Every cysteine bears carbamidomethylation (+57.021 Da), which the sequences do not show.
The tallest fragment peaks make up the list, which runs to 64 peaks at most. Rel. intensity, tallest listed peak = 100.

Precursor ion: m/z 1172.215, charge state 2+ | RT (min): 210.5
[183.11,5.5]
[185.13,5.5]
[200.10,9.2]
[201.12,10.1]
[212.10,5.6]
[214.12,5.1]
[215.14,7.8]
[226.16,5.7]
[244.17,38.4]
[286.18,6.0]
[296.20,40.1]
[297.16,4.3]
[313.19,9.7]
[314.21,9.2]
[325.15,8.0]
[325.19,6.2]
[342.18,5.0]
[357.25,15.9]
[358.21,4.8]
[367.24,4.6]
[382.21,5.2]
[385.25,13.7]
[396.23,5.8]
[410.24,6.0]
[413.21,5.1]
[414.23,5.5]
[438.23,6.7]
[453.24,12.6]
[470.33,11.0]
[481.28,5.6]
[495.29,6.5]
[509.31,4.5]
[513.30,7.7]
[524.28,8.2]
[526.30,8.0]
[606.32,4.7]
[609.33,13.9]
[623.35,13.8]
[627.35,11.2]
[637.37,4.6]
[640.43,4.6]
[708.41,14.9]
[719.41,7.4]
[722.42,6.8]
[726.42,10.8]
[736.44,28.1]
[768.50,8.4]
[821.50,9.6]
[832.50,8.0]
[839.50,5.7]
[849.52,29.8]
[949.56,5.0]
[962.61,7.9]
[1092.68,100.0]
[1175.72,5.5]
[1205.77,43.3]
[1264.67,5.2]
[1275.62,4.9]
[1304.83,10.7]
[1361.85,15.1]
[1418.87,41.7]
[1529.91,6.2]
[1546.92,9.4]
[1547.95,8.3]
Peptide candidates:
1) LLGKVTIAQGGVLPNIQAVLLPK isolated at M+1	moderate
2) LLGKVTIAQ[Deamidated]GGVLPNIQAVLLPK	very weak
Either deamidation, or the instrument picked a heavier isotope.
What each peak is for the leading candidate:
| m/z | ion |
|---|---|
| 1092.68 | y10 |
| 1205.77 | y11 |
| 1418.87 | y14 |
| 244.17 | y2 |
| 357.25 | y3 |
| 1361.85 | y13 |
| 623.35 | int. PNIQAV |
| 385.25 | int. VTIA |
| 453.24 | int. PNIQ |
| 470.33 | y4 |
| 1304.83 | y12 |
| 313.19 | int. IAQ |
| 1546.92 | y15 |
| 768.50 | y7 |
| 524.28 | int. PNIQA |
| 325.19 | int. LPN |
| 1529.91 | y15-NH3 |
| 286.18 | int. TIA |
| 226.16 | y2-H2O |
| 414.23 | int. TIAQ |
| 214.12 | int. GGV |
| 342.18 | int. QGGV |
| 640.43 | y6 |
| 367.24 | int. GVLP |

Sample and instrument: The sample is from Homo sapiens. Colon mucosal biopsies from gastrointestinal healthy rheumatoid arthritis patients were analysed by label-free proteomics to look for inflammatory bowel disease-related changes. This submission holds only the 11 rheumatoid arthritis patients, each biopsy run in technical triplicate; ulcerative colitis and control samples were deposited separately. Sample conditions: material: colon mucosa biopsy; clinical group: rheumatoid arthritis, gastrointestinal healthy; method: label-free LC-MS/MS, Q Exactive Plus, positive DDA. The protein sample was treated with trypsin for digestion. Fragmented by HCD.